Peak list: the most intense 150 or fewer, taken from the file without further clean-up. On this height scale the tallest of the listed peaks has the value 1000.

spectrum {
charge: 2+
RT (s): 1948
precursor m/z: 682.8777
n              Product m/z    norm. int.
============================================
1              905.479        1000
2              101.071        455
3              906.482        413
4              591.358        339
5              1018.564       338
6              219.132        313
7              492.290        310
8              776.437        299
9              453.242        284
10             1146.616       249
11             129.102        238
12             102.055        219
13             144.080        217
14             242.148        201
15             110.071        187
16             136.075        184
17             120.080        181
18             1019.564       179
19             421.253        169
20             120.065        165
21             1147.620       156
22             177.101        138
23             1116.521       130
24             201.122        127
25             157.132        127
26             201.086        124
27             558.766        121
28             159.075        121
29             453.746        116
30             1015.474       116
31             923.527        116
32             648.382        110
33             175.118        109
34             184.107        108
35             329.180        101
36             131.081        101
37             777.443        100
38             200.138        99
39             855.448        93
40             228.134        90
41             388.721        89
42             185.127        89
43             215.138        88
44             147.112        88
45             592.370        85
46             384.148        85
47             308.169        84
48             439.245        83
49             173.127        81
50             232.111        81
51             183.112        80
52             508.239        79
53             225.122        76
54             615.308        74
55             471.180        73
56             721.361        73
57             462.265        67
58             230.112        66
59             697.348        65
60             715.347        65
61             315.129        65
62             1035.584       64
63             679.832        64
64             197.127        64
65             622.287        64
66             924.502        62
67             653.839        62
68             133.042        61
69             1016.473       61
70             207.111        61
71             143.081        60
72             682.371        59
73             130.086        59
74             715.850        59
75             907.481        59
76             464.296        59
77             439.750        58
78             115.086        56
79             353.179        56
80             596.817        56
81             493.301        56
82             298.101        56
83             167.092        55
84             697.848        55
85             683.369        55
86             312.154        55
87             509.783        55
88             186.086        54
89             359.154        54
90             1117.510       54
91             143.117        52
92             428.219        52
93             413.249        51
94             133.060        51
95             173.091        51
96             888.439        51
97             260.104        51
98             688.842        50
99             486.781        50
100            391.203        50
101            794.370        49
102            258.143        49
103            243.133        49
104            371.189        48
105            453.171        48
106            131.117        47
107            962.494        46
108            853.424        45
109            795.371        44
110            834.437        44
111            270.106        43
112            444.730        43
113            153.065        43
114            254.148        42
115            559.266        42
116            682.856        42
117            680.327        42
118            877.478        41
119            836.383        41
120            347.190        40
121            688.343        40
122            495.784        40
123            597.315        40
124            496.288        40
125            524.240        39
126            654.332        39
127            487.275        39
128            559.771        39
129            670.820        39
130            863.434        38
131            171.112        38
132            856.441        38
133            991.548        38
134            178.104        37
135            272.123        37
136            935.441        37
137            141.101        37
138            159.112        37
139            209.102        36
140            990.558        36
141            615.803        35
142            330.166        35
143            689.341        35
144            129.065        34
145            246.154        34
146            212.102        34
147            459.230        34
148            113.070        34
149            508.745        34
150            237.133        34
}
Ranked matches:
- AIVHAVGQELQVT - 99%
Molecular formula: C60H101N17O19
Calculated monoisotopic mass: 1363.7460 Da
Matched intensity: 53%
Cleavages seen: 10 of 12
Taxon: Homo sapiens
Termini: one end was not made by the enzyme
Assigned peaks:
m/z 101.071: Imm-Q
m/z 102.055: y1-H2O
m/z 110.071: Imm-H
m/z 120.065: y1
m/z 143.117: AV-CO internal
m/z 157.132: a2
m/z 171.112: AV internal
m/z 185.127: b2
m/z 186.086: GQ internal
m/z 200.138: QV-CO internal
m/z 201.122: y2-H2O
m/z 209.102: HA internal
m/z 215.138: EL-CO internal
m/z 219.132: y2
m/z 225.122: EL-H2O internal
m/z 228.134: QV internal
m/z 237.133: VH internal
m/z 242.148: LQ internal
m/z 243.133: EL internal
m/z 308.169: VHA internal
m/z 315.129: GQE internal
m/z 329.180: y3-H2O
m/z 330.166: y3-NH3
m/z 347.190: y3
m/z 353.179: QEL-H2O internal
m/z 371.189: QEL internal
m/z 388.721: b8²⁺
m/z 421.253: b4
m/z 444.730: b9-NH3²⁺
m/z 453.242: b9²⁺
m/z 453.746: b9²⁺ isotope
m/z 464.296: a5
m/z 492.290: b5
m/z 509.783: b10²⁺
m/z 591.358: b6
m/z 648.382: b7
m/z 776.437: b8
m/z 777.443: b8 isotope
m/z 855.448: y8-H2O
m/z 877.478: a9
m/z 905.479: b9
m/z 906.482: b9 isotope
m/z 907.481: b9 2nd isotope
m/z 1018.564: b10
m/z 1019.564: b10 isotope
m/z 1146.616: b11
m/z 1147.620: b11 isotope

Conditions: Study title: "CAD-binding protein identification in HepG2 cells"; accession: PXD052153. The sample was obtained from Homo sapiens. Conditions of this sample: strain: HepG2; material: cell lysate; genotype: stable expression of FLAG-tagged CAD; treatment: pull-down with bait FLAG-CAD; extract: anti-FLAG M2 affinity purification, on-bead tryptic digest. The peptides come from proteins digested with trypsin. Spectra were acquired by HCD fragmentation; the instrument was Q Exactive.